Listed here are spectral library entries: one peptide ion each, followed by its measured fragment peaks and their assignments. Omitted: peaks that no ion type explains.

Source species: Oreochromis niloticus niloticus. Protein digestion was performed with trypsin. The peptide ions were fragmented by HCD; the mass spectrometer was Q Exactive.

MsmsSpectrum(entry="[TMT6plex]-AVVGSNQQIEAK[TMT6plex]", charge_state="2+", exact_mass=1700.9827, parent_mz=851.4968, peak_list=[(230.170, 100, "cleaved tag"), (273.212, 12, "a1"), (301.207, 34, "b1"), (372.280, 10, "a2"), (376.275, 42, "y1"), (400.275, 39, "b2"), (447.312, 19, "y2"), (471.350, 4, "a3"), (499.344, 22, "b3"), (556.365, 6, "b4"), (576.356, 17, "y3"), (615.401, 2, "a5"), (643.397, 5, "b5"), (689.439, 11, "y4"), (757.441, 4, "b6"), (817.498, 6, "y5"), (842.494, 4, "precursor-H2O^2"), (842.982, 12, "precursor-NH3^2"), (857.499, 2, "a7"), (885.499, 9, "b7"), (1013.557, 10, "b8"), (1059.596, 2, "y7"), (1126.634, 5, "b9"), (1146.621, 2, "y8"), (1203.649, 11, "y9"), (1255.679, 7, "b10"), (1302.718, 7, "y10"), (1326.714, 3, "b11"), (1401.783, 6, "y11")])
How sure: 0.99

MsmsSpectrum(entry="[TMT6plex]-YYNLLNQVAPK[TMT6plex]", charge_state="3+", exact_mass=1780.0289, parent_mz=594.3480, peak_list=[(101.071, 15, "imm Q"), (136.075, 23, "imm Y"), (200.139, 6, "int(NL-CO)"), (228.134, 11, "int(NL)"), (230.170, 100, "cleaved tag"), (237.167, 18, "y2^2"), (243.108, 16, "int(NQ)"), (376.275, 89, "y1"), (393.234, 12, "b1"), (473.328, 90, "y2"), (544.365, 41, "y3"), (556.296, 12, "b2"), (642.341, 4, "a3"), (643.434, 10, "y4"), (670.339, 58, "b3"), (755.427, 12, "a4"), (783.423, 51, "b4"), (896.507, 21, "b5"), (1010.550, 9, "b6")])
How sure: 0.99

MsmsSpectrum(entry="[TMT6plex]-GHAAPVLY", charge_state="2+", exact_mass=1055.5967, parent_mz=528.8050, peak_list=[(110.071, 10, "imm H"), (136.076, 13, "imm Y"), (141.102, 2, "int(AP-CO)"), (169.097, 3, "int(AP)"), (169.133, 64, "int(PV-CO)"), (182.081, 13, "y1"), (185.165, 1, "int(VL-CO)"), (197.128, 25, "int(PV)"), (209.103, 1, "int(HA)"), (213.159, 1, "int(VL)"), (230.170, 19, "cleaved tag"), (268.165, 1, "int(APV)"), (283.666, 58, "b4^2"), (287.191, 6, "b1"), (295.165, 9, "y2"), (310.212, 4, "int(PVL)"), (332.192, 16, "b5^2"), (381.726, 5, "b6^2"), (396.255, 7, "a2"), (424.250, 30, "b2"), (467.293, 9, "a3"), (495.287, 44, "b3"), (538.329, 12, "a4"), (548.313, 1, "b4-H2O"), (566.324, 100, "b4"), (663.377, 5, "b5"), (734.450, 7, "a6"), (762.446, 8, "b6")])
How sure: 0.99

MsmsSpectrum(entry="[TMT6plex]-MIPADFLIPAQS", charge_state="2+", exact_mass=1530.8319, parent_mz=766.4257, peak_list=[(101.072, 47, "imm Q"), (106.050, 11, "y1"), (120.081, 55, "imm F"), (141.103, 40, "int(PA-CO)"), (169.098, 57, "int(PA)"), (200.103, 22, "int(AQ)"), (216.098, 62, "y2-H2O"), (217.082, 48, "y2-NH3"), (230.171, 28, "cleaved tag"), (234.109, 61, "y2"), (282.182, 2, "int(IPA)"), (284.124, 16, "int(PAD)"), (287.135, 8, "y3-H2O"), (288.120, 6, "y3-NH3"), (297.156, 76, "int(PAQ)"), (305.146, 14, "y3"), (333.216, 16, "a1"), (361.211, 62, "b1"), (384.188, 6, "y4-H2O"), (385.172, 10, "y4-NH3"), (402.199, 87, "y4"), (431.193, 3, "int(PADF)"), (446.301, 18, "a2"), (474.296, 100, "b2"), (544.278, 4, "int(PADFL)"), (642.386, 7, "b4"), (757.414, 96, "b5"), (876.485, 7, "a6"), (904.482, 68, "b6"), (989.568, 7, "a7"), (1017.564, 65, "b7"), (1130.648, 18, "b8")])
How sure: 0.99

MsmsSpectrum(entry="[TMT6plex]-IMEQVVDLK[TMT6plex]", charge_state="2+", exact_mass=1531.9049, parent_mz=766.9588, peak_list=[(101.071, 3, "imm Q"), (102.055, 3, "imm E"), (230.170, 100, "cleaved tag"), (315.259, 25, "a1"), (343.254, 37, "b1"), (376.275, 28, "y1"), (389.148, 3, "int(MEQ)"), (474.295, 12, "b2"), (488.217, 2, "int(MEQV)"), (489.359, 46, "y2"), (575.342, 5, "a3"), (603.337, 15, "b3"), (604.387, 12, "y3"), (703.398, 3, "a4"), (703.455, 11, "y4"), (731.396, 20, "b4"), (757.956, 3, "precursor-H2O^2"), (758.453, 3, "precursor-NH3^2"), (802.528, 6, "y5"), (830.464, 14, "b5"), (901.538, 5, "a6"), (929.533, 7, "b6"), (1044.558, 23, "b7"), (1059.624, 5, "y7"), (1157.643, 4, "b8"), (1190.664, 10, "y8")])
How sure: 0.99